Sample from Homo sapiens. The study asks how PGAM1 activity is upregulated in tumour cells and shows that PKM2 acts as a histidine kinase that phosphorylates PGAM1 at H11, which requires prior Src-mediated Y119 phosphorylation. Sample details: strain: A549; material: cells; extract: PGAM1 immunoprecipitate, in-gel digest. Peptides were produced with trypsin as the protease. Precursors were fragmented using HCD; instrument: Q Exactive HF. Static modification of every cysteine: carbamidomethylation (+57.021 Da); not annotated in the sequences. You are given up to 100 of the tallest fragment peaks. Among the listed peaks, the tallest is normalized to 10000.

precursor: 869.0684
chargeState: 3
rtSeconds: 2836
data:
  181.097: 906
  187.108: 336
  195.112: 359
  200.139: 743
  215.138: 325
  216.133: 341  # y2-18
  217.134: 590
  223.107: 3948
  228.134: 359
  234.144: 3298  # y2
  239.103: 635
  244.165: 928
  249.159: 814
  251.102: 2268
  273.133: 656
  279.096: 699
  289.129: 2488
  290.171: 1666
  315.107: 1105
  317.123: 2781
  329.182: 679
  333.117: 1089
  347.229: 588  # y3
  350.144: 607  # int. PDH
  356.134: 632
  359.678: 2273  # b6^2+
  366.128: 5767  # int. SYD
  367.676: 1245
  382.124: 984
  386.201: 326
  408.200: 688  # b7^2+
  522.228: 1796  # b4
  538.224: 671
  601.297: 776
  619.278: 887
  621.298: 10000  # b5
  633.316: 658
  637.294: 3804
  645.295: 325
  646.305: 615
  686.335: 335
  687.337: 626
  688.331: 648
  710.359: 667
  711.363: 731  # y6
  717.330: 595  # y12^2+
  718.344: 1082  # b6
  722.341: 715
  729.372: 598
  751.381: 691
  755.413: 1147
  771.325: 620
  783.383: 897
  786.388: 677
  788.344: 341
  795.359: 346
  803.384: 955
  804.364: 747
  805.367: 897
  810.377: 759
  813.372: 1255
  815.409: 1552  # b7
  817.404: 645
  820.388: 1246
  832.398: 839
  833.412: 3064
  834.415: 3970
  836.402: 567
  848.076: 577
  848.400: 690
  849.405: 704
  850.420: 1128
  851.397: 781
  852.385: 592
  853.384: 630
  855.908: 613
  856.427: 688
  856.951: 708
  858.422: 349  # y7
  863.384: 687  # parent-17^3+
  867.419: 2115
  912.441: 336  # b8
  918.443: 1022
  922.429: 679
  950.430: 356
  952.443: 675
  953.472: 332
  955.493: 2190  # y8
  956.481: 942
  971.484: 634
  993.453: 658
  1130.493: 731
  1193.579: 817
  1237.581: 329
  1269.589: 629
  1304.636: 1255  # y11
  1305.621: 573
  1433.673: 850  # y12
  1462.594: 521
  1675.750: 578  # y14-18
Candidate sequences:
1) RSYDVPPPPM[Dioxidation]EPDHPFYSNISK 90%
Monoisotopic mass: 2604.1955 Da
Precursor error: -4.6 ppm
Share of listed intensity explained: 32%
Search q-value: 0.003
Neutral mass: 2604.183 Da
Residues the ladder does not order: R1-D4, P9-M10, P12-H14, Y17-N19, S21-K22